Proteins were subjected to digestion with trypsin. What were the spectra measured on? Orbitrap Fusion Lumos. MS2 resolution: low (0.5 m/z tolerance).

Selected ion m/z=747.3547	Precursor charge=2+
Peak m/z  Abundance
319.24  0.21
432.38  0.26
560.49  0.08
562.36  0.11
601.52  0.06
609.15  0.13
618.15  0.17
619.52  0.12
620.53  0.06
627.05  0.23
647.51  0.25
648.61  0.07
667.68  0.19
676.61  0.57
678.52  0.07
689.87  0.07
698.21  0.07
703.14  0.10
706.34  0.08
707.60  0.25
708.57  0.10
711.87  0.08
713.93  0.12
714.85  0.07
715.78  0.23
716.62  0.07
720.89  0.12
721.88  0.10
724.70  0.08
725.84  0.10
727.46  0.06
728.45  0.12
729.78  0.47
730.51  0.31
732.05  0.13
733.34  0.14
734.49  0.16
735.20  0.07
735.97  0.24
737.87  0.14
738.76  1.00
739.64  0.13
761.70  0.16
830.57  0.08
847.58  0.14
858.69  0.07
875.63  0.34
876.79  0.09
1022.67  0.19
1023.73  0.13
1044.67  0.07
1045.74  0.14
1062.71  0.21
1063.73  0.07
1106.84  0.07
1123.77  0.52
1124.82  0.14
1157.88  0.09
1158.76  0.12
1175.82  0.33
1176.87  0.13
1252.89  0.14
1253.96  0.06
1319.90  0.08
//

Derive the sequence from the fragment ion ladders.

The precursor ion (m/z 747.3547, charge 2+) has a neutral mass of 1492.695 Da.

y ladder, starting at 19.018 for water plus a proton, read from the C-terminus:
y 319.24: +300.22 = possibly H + Y, or N + W (order not shown)
y 432.38: +113.14 = L/I
y 560.49: +128.11 = K/Q
y 647.51: +87.02 = S
y 761.70: +114.19 = N
y 875.63: +113.93 = N
y 1022.67: +147.04 = a gap consistent with F, or M(+15.99)
y 1123.77: +101.10 = T
y 1252.89: +129.12 = E
Subtracting the last y ion from MH+: 240.81 = possibly K/Q + L/I (order not shown)

b series read N-terminus first; origin at a proton (1.007):
b 619.52: +618.51 = a gap of unknown composition
b 733.34: +113.82 = N
b 847.58: +114.24 = N
b 1062.71: +215.13 = possibly K/Q + S, or N + T (order not shown)
b 1175.82: +113.11 = L/I
b 1319.90: +144.08 = possibly G + S (order not shown)
From the last b ion up to MH+ less water: 155.79 = R

Together the steps give {240.81}ET{147.04}NNS(K/Q)L{144.08}R, with each open stretch written as its mass. L = Leu or Ile.

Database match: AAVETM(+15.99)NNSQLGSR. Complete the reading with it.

The gap of 240.81 is AAV, calculated 241.143.
The gap of 147.04 is M(+15.99), calculated 147.035.
The gap of 144.08 is GS, calculated 144.053.
Total: 1492.694 Da calculated, 1492.695 Da from the precursor.

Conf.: 99%
Interpreted peaks: 319.24 [y3]; 432.38 [y4]; 560.49 [y5]; 562.36 [y10^2+]; 601.52 [b6-H2O]; 619.52 [b6]; 620.53 [b6 13C]; 627.05 [y11^2+]; 647.51 [y6]; 648.61 [y6 13C]; 676.61 [y12^2+]; 711.87 [y13^2+]; 733.34 [b7]; 738.76 [precursor-H2O^2+]; 761.70 [y7]; 830.57 [b8-NH3]; 847.58 [b8]; 858.69 [y8-NH3]; 875.63 [y8]; 876.79 [y8 13C]; 1022.67 [y9]; 1023.73 [y9 13C]; 1044.67 [b10-H2O]; 1045.74 [b10-NH3]; 1062.71 [b10]; 1063.73 [b10 13C]; 1106.84 [y10-NH3]; 1123.77 [y10]; 1124.82 [y10 13C]; 1158.76 [b11-NH3]; 1175.82 [b11]; 1176.87 [b11 13C]; 1252.89 [y11]; 1253.96 [y11 13C]; 1319.90 [b13]